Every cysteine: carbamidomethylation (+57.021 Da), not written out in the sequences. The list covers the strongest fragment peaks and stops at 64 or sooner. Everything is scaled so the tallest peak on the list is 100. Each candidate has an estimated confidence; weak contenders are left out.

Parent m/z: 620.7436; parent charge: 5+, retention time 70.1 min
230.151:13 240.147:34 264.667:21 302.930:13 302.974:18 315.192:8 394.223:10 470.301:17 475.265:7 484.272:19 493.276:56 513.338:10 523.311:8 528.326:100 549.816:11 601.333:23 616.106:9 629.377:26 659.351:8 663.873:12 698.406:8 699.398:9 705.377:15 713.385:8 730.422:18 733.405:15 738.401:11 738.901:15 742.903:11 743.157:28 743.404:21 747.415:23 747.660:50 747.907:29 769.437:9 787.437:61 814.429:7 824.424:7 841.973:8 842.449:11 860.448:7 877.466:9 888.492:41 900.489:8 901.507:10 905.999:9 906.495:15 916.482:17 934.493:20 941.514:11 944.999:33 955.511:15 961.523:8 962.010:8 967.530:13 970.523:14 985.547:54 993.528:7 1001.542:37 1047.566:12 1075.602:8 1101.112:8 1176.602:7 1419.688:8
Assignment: IGLTKLNCFLEQDLKLDIPTGTTPQRK
Probability correct: 99%
PTMs: only the fixed ones | Theoretical neutral mass: 3098.6798 Da | Explained intensity: 55% | Bond coverage: 15 of 26 | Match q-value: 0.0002 | Measured neutral mass: 3098.682 Da
Ion assignments: 528.326: y4, 264.667: y4 2+, 629.377: y5, 315.192: y5 2+, 730.422: y6, 787.437: y7, 394.223: y7 2+, 888.492: y8, 985.547: y9, 493.276: y9 2+, 549.816: y10 2+, 663.873: y12 2+, 523.311: y14 3+, 841.973: y15 2+, 905.999: y16 2+, 970.523: y17 2+, 513.338: b5, 900.489: b8, 1047.566: b9, 1001.542: b17 2+, 713.385: y6-NH3, 769.437: y7-H2O, 967.530: y9-H2O, 484.272: y9-H2O 2+, 961.523: y17-H2O 2+, 962.010: y17-NH3 2+, 814.429: b14-H2O 2+, 230.151: int TK, 470.301: int DLKL, 906.495: y16 2+ M+1

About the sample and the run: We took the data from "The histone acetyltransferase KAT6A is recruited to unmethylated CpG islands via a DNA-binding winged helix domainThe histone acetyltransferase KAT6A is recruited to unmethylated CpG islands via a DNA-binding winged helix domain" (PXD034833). The sample originates from Homo sapiens. The digestion used trypsin. The measurements used Q Exactive HF as the mass spectrometer and HCD for fragmentation.